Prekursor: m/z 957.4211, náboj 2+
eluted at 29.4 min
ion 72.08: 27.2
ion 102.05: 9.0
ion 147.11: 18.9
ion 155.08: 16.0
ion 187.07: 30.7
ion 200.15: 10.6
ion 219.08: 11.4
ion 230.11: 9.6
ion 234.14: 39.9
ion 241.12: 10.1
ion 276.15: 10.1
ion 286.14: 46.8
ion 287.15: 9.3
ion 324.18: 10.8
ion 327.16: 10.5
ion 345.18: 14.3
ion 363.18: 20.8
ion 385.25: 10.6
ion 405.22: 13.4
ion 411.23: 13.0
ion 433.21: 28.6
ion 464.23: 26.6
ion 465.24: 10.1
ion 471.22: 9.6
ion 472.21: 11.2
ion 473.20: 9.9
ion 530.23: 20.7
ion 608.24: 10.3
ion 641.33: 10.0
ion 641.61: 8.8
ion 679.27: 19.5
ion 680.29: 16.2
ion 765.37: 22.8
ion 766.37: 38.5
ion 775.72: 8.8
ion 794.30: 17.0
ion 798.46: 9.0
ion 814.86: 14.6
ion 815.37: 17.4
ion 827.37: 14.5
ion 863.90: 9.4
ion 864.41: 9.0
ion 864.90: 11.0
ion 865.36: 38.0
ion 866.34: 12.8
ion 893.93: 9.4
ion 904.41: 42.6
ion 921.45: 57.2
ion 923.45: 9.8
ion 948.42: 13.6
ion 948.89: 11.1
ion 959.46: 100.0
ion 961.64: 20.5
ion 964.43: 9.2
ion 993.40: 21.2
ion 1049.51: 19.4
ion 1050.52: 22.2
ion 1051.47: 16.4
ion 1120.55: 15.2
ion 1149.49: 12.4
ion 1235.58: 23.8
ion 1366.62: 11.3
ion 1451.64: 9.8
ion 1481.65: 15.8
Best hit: GEVFDMDAQGVSDVTESK (prob. 0.99)
Modifications: none
Explained intensity: 50%
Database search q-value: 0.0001
Protein match: Small ribosomal subunit protein uS3 (rpsC, G4STL2)
Protein positions: 205-222
Taxon: Methylotuvimicrobium alcaliphilum
Observed mass: 1912.828 Da
Order taken from the database: G1-E2, G10-V11, S12-V14
Ion assignments:
ion 72.08: 27.2 imm. V
ion 102.05: 9.0 imm. E
ion 147.11: 18.9 y1
ion 155.08: 16.0 unassigned
ion 187.07: 30.7 b2
ion 200.15: 10.6 unassigned
ion 219.08: 11.4 unassigned
ion 230.11: 9.6 unassigned
ion 234.14: 39.9 y2
ion 241.12: 10.1 unassigned
ion 276.15: 10.1 unassigned
ion 286.14: 46.8 b3
ion 287.15: 9.3 unassigned
ion 324.18: 10.8 unassigned
ion 327.16: 10.5 unassigned
ion 345.18: 14.3 y3-18
ion 363.18: 20.8 y3
ion 385.25: 10.6 unassigned
ion 405.22: 13.4 unassigned
ion 411.23: 13.0 unassigned
ion 433.21: 28.6 b4
ion 464.23: 26.6 y4
ion 465.24: 10.1 unassigned
ion 471.22: 9.6 unassigned
ion 472.21: 11.2 unassigned
ion 473.20: 9.9 unassigned
ion 530.23: 20.7 b5-18
ion 608.24: 10.3 unassigned
ion 641.33: 10.0 unassigned
ion 641.61: 8.8 unassigned
ion 679.27: 19.5 b6
ion 680.29: 16.2 unassigned
ion 765.37: 22.8 y7
ion 766.37: 38.5 unassigned
ion 775.72: 8.8 unassigned
ion 794.30: 17.0 b7
ion 798.46: 9.0 unassigned
ion 814.86: 14.6 y15(2+)
ion 815.37: 17.4 unassigned
ion 827.37: 14.5 unassigned
ion 863.90: 9.4 unassigned
ion 864.41: 9.0 unassigned
ion 864.90: 11.0 unassigned
ion 865.36: 38.0 unassigned
ion 866.34: 12.8 unassigned
ion 893.93: 9.4 unassigned
ion 904.41: 42.6 y9-17
ion 921.45: 57.2 y9
ion 923.45: 9.8 unassigned
ion 948.42: 13.6 p-18(2+)
ion 948.89: 11.1 unassigned
ion 959.46: 100.0 unassigned
ion 961.64: 20.5 unassigned
ion 964.43: 9.2 unassigned
ion 993.40: 21.2 b9
ion 1049.51: 19.4 y10
ion 1050.52: 22.2 unassigned
ion 1051.47: 16.4 unassigned
ion 1120.55: 15.2 y11
ion 1149.49: 12.4 b11
ion 1235.58: 23.8 y12
ion 1366.62: 11.3 y13
ion 1451.64: 9.8 unassigned
ion 1481.65: 15.8 y14

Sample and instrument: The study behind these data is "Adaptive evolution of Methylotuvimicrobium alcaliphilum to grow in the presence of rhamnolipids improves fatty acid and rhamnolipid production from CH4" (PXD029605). Organism: Methylotuvimicrobium alcaliphilum 20Z. The sample: material: cells; medium: Pi medium with methane. The protein sample was treated with trypsin for digestion. Run on 6550 iFunnel Q-TOF LC/MS.